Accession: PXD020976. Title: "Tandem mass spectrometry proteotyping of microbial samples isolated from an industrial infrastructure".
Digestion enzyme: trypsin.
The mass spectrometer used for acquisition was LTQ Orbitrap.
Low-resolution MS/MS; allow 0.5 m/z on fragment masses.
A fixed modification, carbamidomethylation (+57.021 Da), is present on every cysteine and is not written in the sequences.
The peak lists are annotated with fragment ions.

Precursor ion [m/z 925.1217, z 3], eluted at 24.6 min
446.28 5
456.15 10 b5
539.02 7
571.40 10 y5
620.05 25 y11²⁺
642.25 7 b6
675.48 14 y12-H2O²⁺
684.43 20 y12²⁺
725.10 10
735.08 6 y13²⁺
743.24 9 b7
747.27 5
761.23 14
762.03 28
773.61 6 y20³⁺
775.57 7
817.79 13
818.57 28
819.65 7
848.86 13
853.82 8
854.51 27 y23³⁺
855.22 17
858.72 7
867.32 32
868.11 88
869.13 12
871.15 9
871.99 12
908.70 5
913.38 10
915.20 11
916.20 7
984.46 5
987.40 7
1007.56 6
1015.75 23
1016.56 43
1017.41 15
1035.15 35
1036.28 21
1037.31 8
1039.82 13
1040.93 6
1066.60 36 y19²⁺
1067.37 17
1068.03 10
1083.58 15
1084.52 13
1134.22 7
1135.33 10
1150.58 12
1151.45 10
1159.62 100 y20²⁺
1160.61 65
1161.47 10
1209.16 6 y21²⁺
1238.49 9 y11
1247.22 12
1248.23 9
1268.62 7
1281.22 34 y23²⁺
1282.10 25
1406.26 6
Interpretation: LVSGVWTGTMCLTEPHCGTDLGILR (confidence 90%)
Mods: only the fixed ones
Elemental formula: C119H193N33O37S3
Monoisotopic mass: 2772.3397 Da
Order not shown by the fragments: L1-V2, S3-G4, G8-L12, P15-D20, L21-R25